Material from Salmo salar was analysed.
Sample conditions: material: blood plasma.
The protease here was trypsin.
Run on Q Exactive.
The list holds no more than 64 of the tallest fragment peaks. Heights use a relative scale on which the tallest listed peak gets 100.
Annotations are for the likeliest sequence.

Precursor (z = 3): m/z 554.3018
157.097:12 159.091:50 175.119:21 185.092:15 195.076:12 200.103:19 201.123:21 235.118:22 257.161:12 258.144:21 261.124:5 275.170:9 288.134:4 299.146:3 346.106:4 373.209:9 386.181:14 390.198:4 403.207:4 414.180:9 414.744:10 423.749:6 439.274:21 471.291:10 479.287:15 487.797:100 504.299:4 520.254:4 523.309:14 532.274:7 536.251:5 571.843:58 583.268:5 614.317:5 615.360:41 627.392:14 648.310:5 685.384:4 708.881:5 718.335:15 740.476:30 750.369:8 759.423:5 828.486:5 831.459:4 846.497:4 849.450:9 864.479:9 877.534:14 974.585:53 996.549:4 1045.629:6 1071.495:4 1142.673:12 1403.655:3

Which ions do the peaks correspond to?
275.170 -> y2+, 471.291 -> y4+, 627.392 -> y5+, 740.476 -> y6+, 877.534 -> y7+, 439.274 -> y7++, 974.585 -> y8+, 487.797 -> y8++, 1045.629 -> y9+, 1142.673 -> y10+, 571.843 -> y10++, 615.360 -> y11++, 257.161 -> y2-H2O+, 258.144 -> y2-NH3+, 479.287 -> y8-NH3++, 414.180 -> b4-H2O+, 157.097 -> internal SP-CO, 185.092 -> internal SP, 235.118 -> internal PH, 288.134 -> internal TW, 403.207 -> internal PAPH, 159.091 -> imm W

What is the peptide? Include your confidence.
SGTWSPAPHIRPVQK
Confidence: very strong

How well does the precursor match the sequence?
The computed m/z is 554.3021; the error is therefore -0.6 ppm.

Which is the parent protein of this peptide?
C3/C5 convertase (LOC106602980, A0A1S3RH23), residues 75 to 89.

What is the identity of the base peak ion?
That peak, m/z 487.797, is y8++: the last 8 residues (PHIRPVQK), charge 2+.